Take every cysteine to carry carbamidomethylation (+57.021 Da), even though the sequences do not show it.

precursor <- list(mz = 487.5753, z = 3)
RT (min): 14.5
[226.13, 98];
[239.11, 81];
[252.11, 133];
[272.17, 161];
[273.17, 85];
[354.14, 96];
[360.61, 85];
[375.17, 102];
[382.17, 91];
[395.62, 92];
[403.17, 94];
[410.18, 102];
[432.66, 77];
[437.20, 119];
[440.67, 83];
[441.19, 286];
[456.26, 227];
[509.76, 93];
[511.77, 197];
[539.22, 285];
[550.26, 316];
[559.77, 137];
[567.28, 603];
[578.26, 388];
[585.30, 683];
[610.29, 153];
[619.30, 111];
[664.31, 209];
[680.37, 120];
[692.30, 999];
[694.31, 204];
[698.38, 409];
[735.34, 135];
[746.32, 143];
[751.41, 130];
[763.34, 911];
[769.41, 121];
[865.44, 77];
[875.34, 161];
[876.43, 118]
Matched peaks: 456.26 = y4; 585.30 = y5 +E; 698.38 = y6 +L; 769.41 = y7 +A; 578.26 = b5; 692.30 = b6 +N; 763.34 = b7 +A; 382.17 = b7(2+); 876.43 = b8 +L; 567.28 = y5-H2O; 680.37 = y6-H2O; 751.41 = y7-H2O; 865.44 = y8-H2O; 559.77 = y10-NH3(2+); 610.29 = y11-NH3(2+); 550.26 = a5; 664.31 = a6; 735.34 = a7; 239.11 = HT internal; 252.11 = HN internal; 354.14 = TDH internal
Peptide call: [Glu->pyro-Glu]-ELTDHNALEAHTK
Match confidence: 0.35

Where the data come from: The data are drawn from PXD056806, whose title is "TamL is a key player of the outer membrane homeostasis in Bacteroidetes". Taxonomy: Flavobacterium johnsoniae. Conditions of this sample: medium: CYE medium. The sample was digested using trypsin. Data were collected on timsTOF Pro.